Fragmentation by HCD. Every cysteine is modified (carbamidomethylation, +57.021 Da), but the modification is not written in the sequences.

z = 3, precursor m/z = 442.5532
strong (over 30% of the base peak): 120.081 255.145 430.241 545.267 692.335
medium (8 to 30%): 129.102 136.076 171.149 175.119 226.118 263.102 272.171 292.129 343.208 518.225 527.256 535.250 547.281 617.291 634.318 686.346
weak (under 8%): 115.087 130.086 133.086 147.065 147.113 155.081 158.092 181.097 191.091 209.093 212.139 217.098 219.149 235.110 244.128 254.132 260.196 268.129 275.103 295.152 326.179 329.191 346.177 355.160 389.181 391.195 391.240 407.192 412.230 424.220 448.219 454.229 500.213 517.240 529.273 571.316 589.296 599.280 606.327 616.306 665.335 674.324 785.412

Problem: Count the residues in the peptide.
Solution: 11 residues.

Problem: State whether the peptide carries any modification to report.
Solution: None.

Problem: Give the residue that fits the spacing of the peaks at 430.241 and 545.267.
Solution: It works out to 115.026, which fits aspartate (D) (residue mass 115.027).

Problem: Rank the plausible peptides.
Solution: DKYQVFDSAPR (0.98)

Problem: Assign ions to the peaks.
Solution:
* 120.081 = imm(F)
* 545.267 = y_5
* 430.241 = y_4
* 692.335 = y_6
* 255.145 = y_2-NH3
* 272.171 = y_2
* 535.250 = b_4
* 634.318 = b_5
* 136.076 = imm(Y)
* 617.291 = b_5-NH3
* 518.225 = b_4-NH3
* 527.256 = y_5-H2O
* 175.119 = y_1
* 292.129 = internal YQ
* 343.208 = y_3
* 263.102 = internal FD
* 226.118 = b_2-H2O
* 389.181 = b_3-H2O
* 244.128 = b_2
* 606.327 = a_5
* 391.195 = b_6^2
* 674.324 = y_6-H2O
* 268.129 = b_4^2
* 407.192 = b_3
* 616.306 = b_5-H2O
* 235.110 = internal FD-CO
* 326.179 = y_3-NH3
* 517.240 = b_4-H2O
* 158.092 = y_1-NH3
* 412.230 = y_4-H2O

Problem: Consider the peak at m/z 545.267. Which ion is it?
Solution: The annotation at m/z 545.267 is y_5, which stands for the last 5 residues (DSAPR), charge 1+.

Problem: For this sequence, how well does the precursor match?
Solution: Theory gives m/z 442.5543; the error is then -2.6 ppm.

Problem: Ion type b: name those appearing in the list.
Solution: b2, b3, b4, b5 and b6.